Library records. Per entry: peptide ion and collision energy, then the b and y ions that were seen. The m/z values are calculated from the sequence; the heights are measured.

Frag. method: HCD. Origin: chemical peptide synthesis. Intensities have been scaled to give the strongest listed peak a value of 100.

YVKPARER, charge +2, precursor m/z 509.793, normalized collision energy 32
175.119 [85.7] [y1],
314.680 [22.4] [y5++],
378.727 [83.1] [y6++],
428.262 [28.0] [y7++],
628.353 [100.0] [y5],
756.448 [18.3] [y6],
844.468 [35.6] [b7]

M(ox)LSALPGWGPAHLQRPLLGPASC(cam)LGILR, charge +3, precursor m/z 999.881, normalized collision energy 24
175.119 [1.6] [y1],
261.127 [12.3] [b2],
348.159 [4.5] [b3],
419.196 [22.4] [b4],
445.250 [0.8] [y8++],
532.280 [30.8] [b5],
629.333 [0.6] [b6],
686.354 [1.0] [b7],
761.948 [1.1] [y14++],
816.427 [3.2] [b15++],
825.977 [1.8] [y15++],
872.433 [3.4] [b8],
882.519 [2.5] [y16++],
921.496 [1.0] [b17++],
929.455 [2.0] [b9],
951.049 [1.5] [y17++],
978.038 [2.4] [b18++],
986.545 [1.7] [y9],
1006.549 [1.0] [b19++],
1035.094 [5.7] [y19++],
1043.567 [2.4] [y10],
1063.604 [14.5] [y20++],
1156.644 [4.5] [y21++],
1156.651 [4.5] [y11],
1185.155 [4.3] [y22++],
1233.681 [100.0] [y23++],
1290.223 [6.8] [y24++],
1325.742 [4.0] [y25++],
1366.787 [1.3] [y13],
1369.258 [5.6] [y26++]

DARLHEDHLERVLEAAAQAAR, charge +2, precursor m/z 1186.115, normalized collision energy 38
175.119 [36.0] [y1],
187.071 [5.0] [b2],
246.156 [4.6] [y2],
317.193 [6.9] [y3],
343.172 [21.0] [b3],
456.257 [5.1] [b4],
516.289 [5.6] [y5],
587.326 [6.6] [y6],
593.315 [7.5] [b5],
658.363 [29.2] [y7],
722.358 [44.6] [b6],
767.926 [40.6] [y14++],
787.406 [4.6] [y8],
837.385 [100.0] [b7],
900.490 [9.5] [y9],
999.558 [15.7] [y10],
1015.032 [8.5] [y18++],
1063.541 [6.7] [b19++],
1099.059 [29.2] [b20++],
1128.601 [24.8] [y20++],
1534.845 [6.9] [y14]

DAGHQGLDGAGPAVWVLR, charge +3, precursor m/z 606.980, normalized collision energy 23
175.119 [5.6] [y1],
187.071 [1.7] [b2],
244.093 [1.6] [b3],
287.179 [2.8] [y4++],
288.203 [6.9] [y2],
336.713 [3.9] [y5++],
340.162 [0.7] [b7++],
381.152 [1.1] [b4],
387.271 [13.3] [y3],
397.675 [2.8] [b8++],
420.758 [100.0] [y7++],
426.186 [11.5] [b9++],
449.269 [47.4] [y8++],
461.704 [16.1] [b10++],
484.787 [2.8] [y9++],
490.215 [20.8] [b11++],
509.210 [2.5] [b5],
513.298 [3.6] [y10++],
538.741 [8.4] [b12++],
566.232 [2.8] [b6],
570.812 [2.7] [y11++],
573.351 [65.8] [y4],
574.260 [20.5] [b13++],
623.794 [13.9] [b14++],
672.419 [31.4] [y5],
679.316 [9.5] [b7],
716.834 [5.6] [b15++],
719.894 [0.5] [y14++],
743.456 [16.2] [y6],
766.368 [2.9] [b16++],
794.343 [8.6] [b8],
816.934 [2.9] [y16++],
840.509 [50.5] [y7],
851.364 [15.2] [b9],
897.531 [31.3] [y8],
922.401 [34.1] [b10],
968.568 [2.7] [y9],
979.423 [49.4] [b11],
1025.589 [2.5] [y10],
1140.616 [0.7] [y11],
1147.513 [5.9] [b13],
1246.581 [3.2] [b14]

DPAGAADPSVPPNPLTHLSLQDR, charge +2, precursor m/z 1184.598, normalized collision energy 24
175.119 [6.1] [y1],
412.183 [4.5] [b5],
483.220 [10.8] [b6],
598.247 [35.8] [b7],
618.321 [4.6] [y5],
744.402 [13.8] [y13++],
782.332 [3.2] [b9],
868.464 [3.5] [y7],
881.400 [31.5] [b10],
885.979 [100.0] [y16++],
943.492 [4.5] [y17++],
1043.040 [3.1] [y20++],
1078.558 [12.2] [y21++],
1127.085 [83.6] [y22++],
1179.648 [4.5] [y10],
1487.797 [50.4] [y13],
1770.950 [26.3] [y16]

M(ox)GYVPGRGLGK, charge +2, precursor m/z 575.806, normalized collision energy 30
147.113 [3.2] [y1],
204.134 [3.7] [y2],
205.064 [15.2] [b2],
342.711 [6.8] [y7++],
368.127 [49.6] [b3],
374.240 [0.6] [y4],
392.245 [2.0] [y8++],
467.196 [8.0] [b4],
473.777 [2.2] [y9++],
474.242 [0.3] [b9++],
502.288 [0.7] [y10++],
502.753 [1.7] [b10++],
587.362 [3.0] [y6],
684.415 [100.0] [y7],
783.484 [26.0] [y8],
946.547 [6.1] [y9],
1003.568 [5.2] [y10]

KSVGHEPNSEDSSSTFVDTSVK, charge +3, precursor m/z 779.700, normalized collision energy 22
147.113 [14.4] [y1],
216.134 [23.9] [b2],
533.252 [35.9] [b10++],
549.288 [30.0] [y5],
590.765 [66.3] [b11++],
634.281 [78.1] [b12++],
648.356 [38.0] [y6],
677.797 [64.2] [b13++],
721.313 [48.5] [b14++],
771.837 [55.7] [b15++],
795.425 [74.6] [y7],
845.371 [49.9] [b16++],
894.905 [29.8] [b17++],
896.472 [59.3] [y8],
952.419 [21.4] [b18++],
983.504 [43.4] [y9],
1061.482 [100.0] [y20++],
1070.536 [34.9] [y10],
1157.568 [24.9] [y11]